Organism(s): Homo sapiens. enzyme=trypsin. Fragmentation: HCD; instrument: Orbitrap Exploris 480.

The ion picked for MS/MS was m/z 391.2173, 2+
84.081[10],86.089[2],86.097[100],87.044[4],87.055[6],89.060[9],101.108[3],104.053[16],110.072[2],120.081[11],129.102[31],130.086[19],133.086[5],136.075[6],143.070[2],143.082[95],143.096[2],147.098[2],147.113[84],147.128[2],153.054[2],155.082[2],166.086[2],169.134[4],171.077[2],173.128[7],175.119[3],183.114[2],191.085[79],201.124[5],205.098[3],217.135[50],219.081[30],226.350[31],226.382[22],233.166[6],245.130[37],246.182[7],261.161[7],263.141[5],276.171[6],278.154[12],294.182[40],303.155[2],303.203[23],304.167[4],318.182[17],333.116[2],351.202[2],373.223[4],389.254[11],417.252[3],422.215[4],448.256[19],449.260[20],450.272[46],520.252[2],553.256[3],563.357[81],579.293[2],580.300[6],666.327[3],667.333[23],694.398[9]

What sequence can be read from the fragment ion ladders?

A neutral mass of 780.420 Da follows from the precursor at m/z 391.2173 with charge 2+.

y-ion series, C-terminus onward, starting at 19.018 (water plus a proton):
y1 147.113: +128.095 = K
y2 246.182: +99.069 = V
y3 303.203: +57.021 = G
y4 450.272: +147.069 = F
y5 563.357: +113.085 = L/I
y6 694.398: +131.041 = M
How far from the last y ion to MH+? 87.03 = S

Calculated mass 780.420 Da; matched peptide SMIFGVK. The mass differences alone cannot distinguish L from I.

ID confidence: very high
Annotated peaks: immonium K-NH3 (84.081), immonium L/I (86.097), immonium K (101.108), immonium M (104.053), immonium F (120.081), y1-H2O (129.102), y1-NH3 (130.086), y1 (147.113), a2 (191.085), FG internal (205.098), b2 (219.081), IF-CO internal (233.166), y2 (246.182), IF internal (261.161), y3 (303.203), a3 (304.167), IFG internal (318.182), IFGV internal (417.252), y4 (450.272), y5 (563.357), y6 (694.398)